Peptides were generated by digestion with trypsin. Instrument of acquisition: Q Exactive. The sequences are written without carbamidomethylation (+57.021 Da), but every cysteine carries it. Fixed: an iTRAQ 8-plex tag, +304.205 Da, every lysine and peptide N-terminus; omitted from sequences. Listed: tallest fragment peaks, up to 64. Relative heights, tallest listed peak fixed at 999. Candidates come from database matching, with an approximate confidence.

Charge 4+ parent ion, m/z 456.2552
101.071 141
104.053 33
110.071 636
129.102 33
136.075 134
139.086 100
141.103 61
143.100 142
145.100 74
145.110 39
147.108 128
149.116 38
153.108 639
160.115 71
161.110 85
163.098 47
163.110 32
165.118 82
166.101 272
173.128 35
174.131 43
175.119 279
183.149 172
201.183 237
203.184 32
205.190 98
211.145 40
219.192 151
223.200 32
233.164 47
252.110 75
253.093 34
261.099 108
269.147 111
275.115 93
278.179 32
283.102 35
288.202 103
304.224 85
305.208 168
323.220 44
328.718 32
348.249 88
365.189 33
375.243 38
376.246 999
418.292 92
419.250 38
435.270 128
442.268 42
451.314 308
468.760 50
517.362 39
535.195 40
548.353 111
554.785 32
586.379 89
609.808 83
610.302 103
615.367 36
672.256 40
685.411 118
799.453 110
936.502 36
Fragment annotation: 175.119: y1 | 288.202: y2 | 435.270: y3 | 548.353: y4 | 685.411: y5 | 799.453: y6 | 936.502: y7 | 468.760: y7++ | 554.785: y9++ | 376.246: b1 | 586.379: b3 | 609.808: y10-H2O++ | 610.302: y10-NH3++ | 348.249: a1 | 365.189: internal-NHL | 101.071: imm Q | 110.071: imm H
Potential peptides:
1) APLQGDHNHLFIR, probability 99%
Modified residues: only the fixed ones
Elemental formula: C75[13C]7H128N25[15N]O21
Mass error: -2.0 ppm
Explained intensity: 42%
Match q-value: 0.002